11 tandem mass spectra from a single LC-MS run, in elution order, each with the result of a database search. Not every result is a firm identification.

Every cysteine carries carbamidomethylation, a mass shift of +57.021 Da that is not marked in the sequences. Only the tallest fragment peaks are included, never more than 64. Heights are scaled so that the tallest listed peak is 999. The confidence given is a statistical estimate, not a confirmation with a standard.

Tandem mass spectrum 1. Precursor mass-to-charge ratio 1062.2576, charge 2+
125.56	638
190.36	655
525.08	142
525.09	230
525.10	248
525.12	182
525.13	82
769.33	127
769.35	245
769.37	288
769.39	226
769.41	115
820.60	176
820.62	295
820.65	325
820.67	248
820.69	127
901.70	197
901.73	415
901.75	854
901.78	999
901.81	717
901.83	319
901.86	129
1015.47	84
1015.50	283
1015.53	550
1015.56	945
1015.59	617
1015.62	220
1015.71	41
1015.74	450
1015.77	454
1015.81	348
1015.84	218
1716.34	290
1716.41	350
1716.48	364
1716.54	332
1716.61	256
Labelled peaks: none made
Proposed sequence: not identified

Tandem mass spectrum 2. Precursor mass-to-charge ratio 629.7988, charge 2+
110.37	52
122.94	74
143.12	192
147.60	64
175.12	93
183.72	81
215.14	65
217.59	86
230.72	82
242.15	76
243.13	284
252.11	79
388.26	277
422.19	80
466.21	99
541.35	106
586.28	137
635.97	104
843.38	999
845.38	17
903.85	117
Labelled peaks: none made
Proposed sequence: not identified

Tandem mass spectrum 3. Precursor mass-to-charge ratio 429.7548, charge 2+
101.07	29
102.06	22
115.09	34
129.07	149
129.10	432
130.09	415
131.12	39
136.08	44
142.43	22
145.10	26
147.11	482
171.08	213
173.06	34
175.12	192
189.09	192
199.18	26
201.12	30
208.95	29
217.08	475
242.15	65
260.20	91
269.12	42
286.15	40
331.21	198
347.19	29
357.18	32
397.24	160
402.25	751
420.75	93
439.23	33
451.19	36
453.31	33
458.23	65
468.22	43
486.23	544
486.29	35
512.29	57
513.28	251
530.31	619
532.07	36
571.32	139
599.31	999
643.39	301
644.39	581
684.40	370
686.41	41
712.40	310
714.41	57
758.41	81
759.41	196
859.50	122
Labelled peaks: y1 +K 147.11 | y2 +I 260.20 | b2 +ER 286.15 | b3 +A 357.18 | b4 +E 486.23 | b5 +L 599.31 | b6 +I 712.40 | y1-H2O 129.10 | y1-NH3 130.09 | b2-NH3 269.12 | b4-H2O 468.22 | a1 102.06 | a4 458.23 | a5 571.32 | a6 684.40 | prec-H2O++ 420.75
Proposed sequence: ERAELIK [fair]
Likely also present: TDLQAGVR, 2+, precursor 430.23. Ions: y1 175.12 | b2 217.08 | y3 331.21 | y4 402.25 | y5 530.31 | y6 643.39 | y7 758.41

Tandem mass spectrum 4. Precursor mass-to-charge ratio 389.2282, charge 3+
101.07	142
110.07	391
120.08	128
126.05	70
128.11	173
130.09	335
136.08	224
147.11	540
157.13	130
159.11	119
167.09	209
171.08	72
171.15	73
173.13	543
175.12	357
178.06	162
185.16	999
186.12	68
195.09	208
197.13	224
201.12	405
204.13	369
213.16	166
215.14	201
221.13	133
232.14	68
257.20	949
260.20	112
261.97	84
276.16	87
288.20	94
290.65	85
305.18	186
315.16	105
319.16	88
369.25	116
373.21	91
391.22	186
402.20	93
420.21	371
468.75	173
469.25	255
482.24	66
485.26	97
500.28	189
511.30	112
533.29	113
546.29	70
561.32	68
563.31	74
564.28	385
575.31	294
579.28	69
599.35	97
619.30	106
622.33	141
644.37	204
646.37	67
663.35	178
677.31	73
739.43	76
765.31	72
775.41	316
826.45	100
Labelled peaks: y1 +K 147.11 | y2 +I 260.20 | y4 +NH 511.30 | b2 +LV 213.16 | y1-NH3 130.09 | y5-NH3 622.33 | y8-NH3++ 468.75 | a2 185.16 | Q immonium 101.07 | H immonium 110.07
Proposed sequence: LVQSVQNHIK [tentative]

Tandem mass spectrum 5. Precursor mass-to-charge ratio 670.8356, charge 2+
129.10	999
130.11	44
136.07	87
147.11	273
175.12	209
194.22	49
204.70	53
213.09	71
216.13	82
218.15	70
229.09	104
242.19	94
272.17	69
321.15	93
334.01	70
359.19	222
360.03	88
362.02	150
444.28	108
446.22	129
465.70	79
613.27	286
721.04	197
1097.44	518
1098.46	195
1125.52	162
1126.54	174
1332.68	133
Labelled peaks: none made
Proposed sequence: no confident match

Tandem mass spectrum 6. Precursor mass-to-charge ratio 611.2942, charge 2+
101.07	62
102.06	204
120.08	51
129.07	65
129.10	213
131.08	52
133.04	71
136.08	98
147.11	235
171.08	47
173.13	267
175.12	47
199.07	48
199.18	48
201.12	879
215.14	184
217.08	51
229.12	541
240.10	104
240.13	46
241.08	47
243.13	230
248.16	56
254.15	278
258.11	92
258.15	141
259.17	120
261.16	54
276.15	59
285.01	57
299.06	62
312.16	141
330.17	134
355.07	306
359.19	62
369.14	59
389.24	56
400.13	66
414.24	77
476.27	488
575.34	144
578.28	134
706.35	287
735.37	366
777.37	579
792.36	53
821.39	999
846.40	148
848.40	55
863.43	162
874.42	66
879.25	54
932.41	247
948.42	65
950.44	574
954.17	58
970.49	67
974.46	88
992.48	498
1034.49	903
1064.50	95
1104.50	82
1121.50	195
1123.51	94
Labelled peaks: none made
Proposed sequence: no reliable match
Seems to contain ions of: VEEQCVSLEK, 2+, precursor 610.80. Ions: y1 147.11 | b2 229.12 | y2 276.15 | y3 389.24 | y4 476.27 | y5 575.34 | y6 735.37 | y7 863.43 | y8 992.48

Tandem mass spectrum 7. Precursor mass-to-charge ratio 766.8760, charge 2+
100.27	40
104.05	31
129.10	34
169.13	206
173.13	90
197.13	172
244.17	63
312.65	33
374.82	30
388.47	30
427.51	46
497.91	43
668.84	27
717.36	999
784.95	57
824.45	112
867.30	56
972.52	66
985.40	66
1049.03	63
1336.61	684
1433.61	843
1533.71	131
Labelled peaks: y2 +PK 244.17 | y12 1336.61 | b2 +VP 197.13 | y1-H2O 129.10 | a2 169.13
Proposed sequence: VPPGQTYCAVESPK [tentative]

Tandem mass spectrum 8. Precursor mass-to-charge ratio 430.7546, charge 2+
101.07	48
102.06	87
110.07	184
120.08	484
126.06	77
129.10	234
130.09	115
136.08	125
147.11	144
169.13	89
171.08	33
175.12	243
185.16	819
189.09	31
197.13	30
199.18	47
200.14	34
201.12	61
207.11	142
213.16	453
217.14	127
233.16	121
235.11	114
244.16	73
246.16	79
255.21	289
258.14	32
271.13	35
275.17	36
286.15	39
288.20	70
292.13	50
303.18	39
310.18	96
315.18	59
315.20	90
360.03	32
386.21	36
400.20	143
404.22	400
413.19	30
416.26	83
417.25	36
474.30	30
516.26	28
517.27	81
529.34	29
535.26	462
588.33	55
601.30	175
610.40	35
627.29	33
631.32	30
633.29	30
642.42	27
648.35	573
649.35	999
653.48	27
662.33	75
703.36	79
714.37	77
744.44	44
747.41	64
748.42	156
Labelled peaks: y1 +R 175.12 | y4 +GAT 404.22 | y5 +M 535.26 | y6 +L 648.35 | y7 +V 747.41 | b2 +LV 213.16 | y6-NH3 631.32 | a2 185.16
Proposed sequence: LVLMGATR [good]
Calculated mass: 859.4950 Da
Precursor error: -0.4 ppm
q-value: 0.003
Protein: Uncharacterized protein (CG13520, Q9W206)
Species: Drosophila melanogaster
Order taken from the database: G5-T7

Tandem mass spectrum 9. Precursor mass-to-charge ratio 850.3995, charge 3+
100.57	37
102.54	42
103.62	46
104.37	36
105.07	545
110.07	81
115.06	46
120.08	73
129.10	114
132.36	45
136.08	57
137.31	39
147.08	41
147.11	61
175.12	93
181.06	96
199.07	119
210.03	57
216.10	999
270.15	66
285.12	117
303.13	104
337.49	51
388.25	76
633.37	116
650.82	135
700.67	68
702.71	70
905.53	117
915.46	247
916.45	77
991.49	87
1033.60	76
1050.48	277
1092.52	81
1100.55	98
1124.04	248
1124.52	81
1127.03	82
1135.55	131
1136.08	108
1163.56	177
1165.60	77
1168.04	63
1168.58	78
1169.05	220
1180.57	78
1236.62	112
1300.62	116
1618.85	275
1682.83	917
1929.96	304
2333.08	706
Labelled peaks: y1 +R 175.12 | y9 1050.48 | y10 +I 1163.56 | y11 +H 1300.62 | y11++ 650.82 | y15 1682.83 | y16++ +F 915.46 | y20++ 1124.04 | b2 +SQ 216.10 | b3 +S 303.13 | y11-CH4SO 1236.62 | y15-CH4SO 1618.85 | b2-NH3 199.07 | b3-H2O 285.12 | PTAIHI internal 633.37 | H immonium 110.07 | F immonium 120.08
Proposed sequence: SQSSNDTFPTAIHISVGM[Oxidation]ELNER [good]
Calculated mass: 2548.1864 Da
Precursor error: -3.8 ppm
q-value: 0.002
Protein: fumarate hydratase (Fum2, Q9W3X5)
Species: Drosophila melanogaster
Order taken from the database: S1-Q2, S4-T7, P9-I12, S15-E22

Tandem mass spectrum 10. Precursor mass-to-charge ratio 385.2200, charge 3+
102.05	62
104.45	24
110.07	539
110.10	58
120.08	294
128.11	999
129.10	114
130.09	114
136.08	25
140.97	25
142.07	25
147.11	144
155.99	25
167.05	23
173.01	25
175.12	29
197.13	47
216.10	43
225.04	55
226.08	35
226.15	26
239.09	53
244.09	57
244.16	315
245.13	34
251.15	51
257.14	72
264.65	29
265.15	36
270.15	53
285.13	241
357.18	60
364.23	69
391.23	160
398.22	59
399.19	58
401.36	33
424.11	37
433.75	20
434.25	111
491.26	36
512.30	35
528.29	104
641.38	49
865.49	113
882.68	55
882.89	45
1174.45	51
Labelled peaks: none made
Proposed sequence: unidentified

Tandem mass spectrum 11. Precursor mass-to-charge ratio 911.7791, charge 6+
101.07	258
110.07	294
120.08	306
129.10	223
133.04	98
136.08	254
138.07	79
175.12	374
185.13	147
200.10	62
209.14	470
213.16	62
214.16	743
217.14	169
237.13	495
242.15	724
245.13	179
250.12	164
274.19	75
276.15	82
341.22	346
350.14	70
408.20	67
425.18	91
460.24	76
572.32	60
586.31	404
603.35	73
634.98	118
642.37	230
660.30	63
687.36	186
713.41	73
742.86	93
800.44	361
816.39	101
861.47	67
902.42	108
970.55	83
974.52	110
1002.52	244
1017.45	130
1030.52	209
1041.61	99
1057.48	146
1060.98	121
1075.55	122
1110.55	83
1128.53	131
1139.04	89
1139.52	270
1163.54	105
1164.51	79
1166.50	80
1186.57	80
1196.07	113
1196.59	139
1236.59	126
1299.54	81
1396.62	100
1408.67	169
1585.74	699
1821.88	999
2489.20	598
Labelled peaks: none made
Proposed sequence: not identified

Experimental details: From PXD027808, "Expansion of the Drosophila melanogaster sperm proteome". Origin (species): Drosophila melanogaster. Conditions of this sample: strain: w1118; material: sperm from seminal vesicles; time: 7 days old; medium: cornmeal medium. The sample was digested using trypsin. MS used: Q Exactive.